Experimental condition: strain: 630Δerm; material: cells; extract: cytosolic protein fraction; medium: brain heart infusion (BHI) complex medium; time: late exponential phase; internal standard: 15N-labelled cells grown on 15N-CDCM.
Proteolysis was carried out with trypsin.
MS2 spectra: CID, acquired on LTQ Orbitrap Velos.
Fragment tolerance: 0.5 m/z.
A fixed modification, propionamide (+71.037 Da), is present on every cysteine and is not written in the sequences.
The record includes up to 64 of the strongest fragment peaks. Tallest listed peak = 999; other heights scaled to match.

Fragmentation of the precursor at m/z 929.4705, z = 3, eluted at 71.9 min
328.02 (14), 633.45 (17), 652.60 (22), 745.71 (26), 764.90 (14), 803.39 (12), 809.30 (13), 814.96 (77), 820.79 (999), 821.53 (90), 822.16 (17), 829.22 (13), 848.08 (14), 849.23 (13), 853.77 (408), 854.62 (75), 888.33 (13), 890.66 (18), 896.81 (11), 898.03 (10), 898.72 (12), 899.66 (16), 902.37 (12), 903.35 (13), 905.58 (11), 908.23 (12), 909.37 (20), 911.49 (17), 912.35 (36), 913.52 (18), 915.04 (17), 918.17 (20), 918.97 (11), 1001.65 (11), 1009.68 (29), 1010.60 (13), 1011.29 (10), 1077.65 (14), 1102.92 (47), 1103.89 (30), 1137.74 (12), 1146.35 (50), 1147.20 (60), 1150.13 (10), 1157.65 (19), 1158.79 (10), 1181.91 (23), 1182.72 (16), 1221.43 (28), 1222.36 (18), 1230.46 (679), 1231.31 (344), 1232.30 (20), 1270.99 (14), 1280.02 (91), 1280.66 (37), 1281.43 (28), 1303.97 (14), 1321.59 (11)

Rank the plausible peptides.
VEVPASWENAVDADKGEVKEPEFIK
Probability: 0.99
Alternatives: none in contention

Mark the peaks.
820.79,y22 3+
1230.46,y22 2+
853.77,y23 3+
1280.02,y23 2+
1146.35,y20 2+
1102.92,y19 2+
1280.66,b12-NH3
1009.68,y18 2+
745.71,y13 2+
652.60,y11 2+

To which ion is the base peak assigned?
m/z 820.79 corresponds to y22 3+, i.e. the last 22 residues (PASWENAVDADKGEVKEPEFIK), charge 3+.